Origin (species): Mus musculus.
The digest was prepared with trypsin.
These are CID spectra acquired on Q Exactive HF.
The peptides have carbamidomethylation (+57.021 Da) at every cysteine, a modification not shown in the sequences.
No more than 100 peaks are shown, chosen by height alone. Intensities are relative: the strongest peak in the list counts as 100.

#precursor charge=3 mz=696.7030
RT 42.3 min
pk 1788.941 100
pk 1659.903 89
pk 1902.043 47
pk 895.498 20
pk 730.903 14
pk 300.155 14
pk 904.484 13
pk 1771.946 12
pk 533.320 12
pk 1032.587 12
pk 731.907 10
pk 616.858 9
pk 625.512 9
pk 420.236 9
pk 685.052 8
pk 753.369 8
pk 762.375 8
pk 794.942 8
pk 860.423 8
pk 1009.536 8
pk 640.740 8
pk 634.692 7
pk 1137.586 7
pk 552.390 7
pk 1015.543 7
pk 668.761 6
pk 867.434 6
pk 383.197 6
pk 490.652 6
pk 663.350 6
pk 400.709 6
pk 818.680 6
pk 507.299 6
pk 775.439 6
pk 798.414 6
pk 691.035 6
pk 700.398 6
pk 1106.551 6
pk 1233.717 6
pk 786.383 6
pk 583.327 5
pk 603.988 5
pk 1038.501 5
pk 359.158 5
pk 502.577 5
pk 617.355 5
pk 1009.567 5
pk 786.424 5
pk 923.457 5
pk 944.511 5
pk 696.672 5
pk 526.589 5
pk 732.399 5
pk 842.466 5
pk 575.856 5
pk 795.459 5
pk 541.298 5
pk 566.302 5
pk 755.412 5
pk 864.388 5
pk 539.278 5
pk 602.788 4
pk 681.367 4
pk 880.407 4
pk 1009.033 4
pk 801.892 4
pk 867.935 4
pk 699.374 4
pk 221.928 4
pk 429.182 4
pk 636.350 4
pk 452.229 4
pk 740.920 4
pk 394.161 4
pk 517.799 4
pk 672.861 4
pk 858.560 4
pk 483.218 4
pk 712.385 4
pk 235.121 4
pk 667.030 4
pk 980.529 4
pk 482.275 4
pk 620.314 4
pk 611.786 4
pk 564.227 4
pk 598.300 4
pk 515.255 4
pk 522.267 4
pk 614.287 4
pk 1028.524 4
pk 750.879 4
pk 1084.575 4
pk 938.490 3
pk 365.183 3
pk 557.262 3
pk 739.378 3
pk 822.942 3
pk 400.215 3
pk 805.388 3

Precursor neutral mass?
Computed: 2087.087 Da. Method: (m/z − 1.00728) × 3.

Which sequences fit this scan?
ADLEAQVESLKEELLCLK
Conf.: very strong, 99%

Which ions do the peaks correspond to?
b3: 300.155
y3: 420.236
y4: 533.320
y10 2+: 616.858
y10 2+ M+1: 617.355
y11-NH3 2+: 672.861
y11 2+: 681.367
precursor-NH3 3+: 691.035
y12 2+: 730.903
y6: 775.439
y13-NH3 2+: 786.424
y13 2+: 794.942
y7: 904.484
y17 2+: 1009.033
y17 2+ M+1: 1009.536
y8-NH3: 1015.543
y8: 1032.587
b10-H2O: 1038.501
y14: 1659.903
y15-NH3: 1771.946
y15: 1788.941
y16: 1902.043

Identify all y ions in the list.
y3, y4, y6, y7, y8, y10, y11, y12, y13, y14, y15, y16 and y17.